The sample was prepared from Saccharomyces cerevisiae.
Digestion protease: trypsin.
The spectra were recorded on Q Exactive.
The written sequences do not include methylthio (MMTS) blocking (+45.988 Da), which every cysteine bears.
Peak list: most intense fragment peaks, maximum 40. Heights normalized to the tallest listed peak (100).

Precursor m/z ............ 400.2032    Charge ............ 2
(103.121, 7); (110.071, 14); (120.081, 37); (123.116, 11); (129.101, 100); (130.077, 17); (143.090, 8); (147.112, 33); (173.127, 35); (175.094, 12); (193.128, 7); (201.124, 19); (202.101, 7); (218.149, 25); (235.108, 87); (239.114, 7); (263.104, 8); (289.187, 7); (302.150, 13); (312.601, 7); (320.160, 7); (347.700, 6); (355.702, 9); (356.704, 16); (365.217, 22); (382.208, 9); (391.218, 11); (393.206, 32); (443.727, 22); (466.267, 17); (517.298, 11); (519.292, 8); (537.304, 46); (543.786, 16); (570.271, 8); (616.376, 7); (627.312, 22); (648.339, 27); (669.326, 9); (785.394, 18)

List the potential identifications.
DFATFAK
Match probability: 99%

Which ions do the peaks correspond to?
m/z 147.112: y1
m/z 218.149: y2
m/z 365.217: y3
m/z 466.267: y4
m/z 537.304: y5
m/z 263.104: b2
m/z 129.101: y1-H2O
m/z 201.124: y2-NH3
m/z 519.292: y5-H2O
m/z 235.108: a2
m/z 302.150: internal FAT-H2O
m/z 320.160: internal FAT
m/z 120.081: imm(F)

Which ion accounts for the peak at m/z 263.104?
For m/z 263.104, the assignment is b2: the first 2 residues (DF), charge 1+.

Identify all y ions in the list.
y1, y2, y3, y4 and y5.

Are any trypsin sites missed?
None present.

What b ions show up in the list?
b2.